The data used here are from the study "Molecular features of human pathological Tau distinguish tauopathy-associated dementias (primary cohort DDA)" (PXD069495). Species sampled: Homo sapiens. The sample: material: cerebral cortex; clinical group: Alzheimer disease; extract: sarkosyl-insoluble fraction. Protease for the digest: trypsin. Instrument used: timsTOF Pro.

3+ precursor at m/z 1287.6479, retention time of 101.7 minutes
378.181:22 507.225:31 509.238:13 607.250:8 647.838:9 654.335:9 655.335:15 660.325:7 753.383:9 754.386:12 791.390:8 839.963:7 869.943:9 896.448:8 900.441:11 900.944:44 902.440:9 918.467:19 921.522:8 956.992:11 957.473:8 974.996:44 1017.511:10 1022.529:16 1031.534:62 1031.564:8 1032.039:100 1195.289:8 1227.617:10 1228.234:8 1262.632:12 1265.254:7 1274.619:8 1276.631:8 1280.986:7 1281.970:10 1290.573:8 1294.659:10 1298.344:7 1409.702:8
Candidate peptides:
  HLEEPLSLQELDTSSGVLLPFFDPDTNIVYLC[+71.0371]GK, 60%
  other, 40%
Neutral mass: 3859.922 Da
Ion assignments:
378.181 y_3
507.225 int PFFD
509.238 b_4
654.335 y_5
753.383 y_6
900.441 y_15(2+)
918.467 b_17(2+)
956.992 y_16(2+)
974.996 b_18(2+)
1022.529 b_19-18(2+)
1031.534 b_19(2+)
1032.039 b_19(2+)+i
1276.631 y_11-17
1281.970 precursor-17(3+)